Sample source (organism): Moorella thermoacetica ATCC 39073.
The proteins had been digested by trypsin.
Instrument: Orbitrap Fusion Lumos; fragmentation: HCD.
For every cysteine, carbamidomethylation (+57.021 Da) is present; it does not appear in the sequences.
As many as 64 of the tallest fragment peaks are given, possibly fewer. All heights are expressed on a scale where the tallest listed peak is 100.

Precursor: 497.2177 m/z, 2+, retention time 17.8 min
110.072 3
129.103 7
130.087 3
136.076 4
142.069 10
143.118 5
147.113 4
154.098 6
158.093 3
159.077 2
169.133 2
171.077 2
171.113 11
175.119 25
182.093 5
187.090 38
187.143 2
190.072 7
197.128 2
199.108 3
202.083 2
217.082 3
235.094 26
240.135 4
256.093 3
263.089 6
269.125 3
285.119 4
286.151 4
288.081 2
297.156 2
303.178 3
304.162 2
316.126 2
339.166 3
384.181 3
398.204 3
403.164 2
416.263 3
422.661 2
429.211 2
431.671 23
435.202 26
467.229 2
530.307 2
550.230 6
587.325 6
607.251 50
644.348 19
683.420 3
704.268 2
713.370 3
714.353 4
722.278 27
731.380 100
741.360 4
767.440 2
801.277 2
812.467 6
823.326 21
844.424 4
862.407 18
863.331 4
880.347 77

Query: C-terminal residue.
Arginine, i.e. R.

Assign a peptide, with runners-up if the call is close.
IGTDGDMER
Certainty: 99%

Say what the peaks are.
y1+ at 175.119, y2+ at 304.162, y3+ at 435.202, y4+ at 550.230, y5+ at 607.251, y6+ at 722.278, y7+ at 823.326, y8+ at 880.347, b2+ at 171.113, y1-NH3+ at 158.093, y2-H2O+ at 286.151, y6-H2O+ at 704.268, y7-H2O++ at 403.164, y8-H2O++ at 431.671, a2+ at 143.118, int GT at 159.077, int TD at 217.082, int DGD at 288.081

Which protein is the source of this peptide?
Quinate 5-dehydrogenase (Moth_0149, Q2RM52), residues 32 to 40; it is shared, with other genes numbering 3.

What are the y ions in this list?
y1, y2, y3, y4, y5, y6, y7 and y8.